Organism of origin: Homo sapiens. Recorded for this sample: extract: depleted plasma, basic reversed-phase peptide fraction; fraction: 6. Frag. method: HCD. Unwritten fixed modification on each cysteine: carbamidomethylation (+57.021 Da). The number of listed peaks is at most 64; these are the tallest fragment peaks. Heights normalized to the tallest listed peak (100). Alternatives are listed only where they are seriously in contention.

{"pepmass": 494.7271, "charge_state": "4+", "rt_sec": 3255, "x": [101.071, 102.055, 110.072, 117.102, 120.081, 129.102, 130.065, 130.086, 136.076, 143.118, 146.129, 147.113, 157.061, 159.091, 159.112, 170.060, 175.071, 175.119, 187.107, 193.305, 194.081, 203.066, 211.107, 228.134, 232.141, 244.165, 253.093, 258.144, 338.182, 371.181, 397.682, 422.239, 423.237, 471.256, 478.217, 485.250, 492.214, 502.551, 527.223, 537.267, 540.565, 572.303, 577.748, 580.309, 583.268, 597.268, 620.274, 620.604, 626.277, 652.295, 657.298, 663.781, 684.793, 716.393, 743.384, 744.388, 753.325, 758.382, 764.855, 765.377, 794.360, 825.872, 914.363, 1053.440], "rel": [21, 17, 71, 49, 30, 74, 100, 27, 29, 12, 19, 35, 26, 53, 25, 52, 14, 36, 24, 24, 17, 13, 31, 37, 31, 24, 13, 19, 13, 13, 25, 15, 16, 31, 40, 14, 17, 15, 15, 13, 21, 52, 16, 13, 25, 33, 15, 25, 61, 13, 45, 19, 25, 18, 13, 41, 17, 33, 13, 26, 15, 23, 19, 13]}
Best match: VSGINHDVTSGDHGDYFR (confidence 0.99)
Modified residues: none
Elemental formula: C84H122N26O30
Calculated monoisotopic mass: 1974.8820 Da
Protein's organism: Homo sapiens
Precursor neutral mass: 1974.879 Da
Residues the ladder does not order: G3-I4, D7-V8, S10-D12, G14-D15, Y16-F17
What each peak is: 175.119 -> y1; 485.250 -> y3; 657.298 -> y5; 794.360 -> y6; 397.682 -> y6^2; 1053.440 -> y9; 527.223 -> y9^2; 577.748 -> y10^2; 684.793 -> y12^2; 753.325 -> y13^2; 502.551 -> y13^3; 540.565 -> y14^3; 597.268 -> y16^3; 626.277 -> y17^3; 187.107 -> b2; 471.256 -> b5; 159.112 -> a2; 258.144 -> int. SGI; 110.072 -> Imm-H; 120.081 -> Imm-F; 136.076 -> Imm-Y